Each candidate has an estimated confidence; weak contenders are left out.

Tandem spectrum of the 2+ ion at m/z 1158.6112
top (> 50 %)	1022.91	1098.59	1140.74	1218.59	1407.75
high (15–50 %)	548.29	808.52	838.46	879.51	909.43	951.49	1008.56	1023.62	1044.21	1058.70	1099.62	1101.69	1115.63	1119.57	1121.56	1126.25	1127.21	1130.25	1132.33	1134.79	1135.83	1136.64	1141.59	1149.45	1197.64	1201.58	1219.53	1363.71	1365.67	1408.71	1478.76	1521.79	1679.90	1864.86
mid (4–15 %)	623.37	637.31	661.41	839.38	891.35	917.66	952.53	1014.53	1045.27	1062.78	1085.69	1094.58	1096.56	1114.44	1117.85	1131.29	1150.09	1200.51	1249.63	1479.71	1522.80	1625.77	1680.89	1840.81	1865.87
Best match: HSNLGQGTNPLVFLSQFSLEK
Probability: 90%
Other contenders: none
Formula: C104H162N28O32; Backbone bonds with an ion: 11 of 20; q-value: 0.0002; Residues the ladder does not order: H1-L4, G5-Q6, G7-T8, P10-L11, S15-Q16, S18-E20
Assignments: y5 at 623.37, y7 at 838.46, y8 at 951.49, y9 at 1098.59, y10 at 1197.64, y12 at 1407.75, y13 at 1521.79, y15 at 1679.90, y17 at 1864.86, b6 at 637.31, b9 at 909.43, b11 at 1119.57, b12 at 1218.59, b13 at 1365.67, b14 at 1478.76, b17 at 1840.81, b20^2 at 1085.69, b9-H2O at 891.35, b12-H2O at 1200.51, b12-NH3 at 1201.58, precursor-H2O^2 at 1149.45, y7 isotope at 839.38, y8 isotope at 952.53, y9 isotope at 1099.62, b12 isotope at 1219.53, y12 isotope at 1408.71, b14 isotope at 1479.71, y13 isotope at 1522.80, y15 isotope at 1680.89, y17 isotope at 1865.87

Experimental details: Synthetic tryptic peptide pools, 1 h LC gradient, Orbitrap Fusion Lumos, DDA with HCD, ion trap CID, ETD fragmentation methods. Sample details: run type: standard; material: synthetic tryptic peptide pool. Fragmentation used: CID. Fragment masses are of low resolution, good to about 0.5 m/z. No biological sample was used; the peptides were synthesised.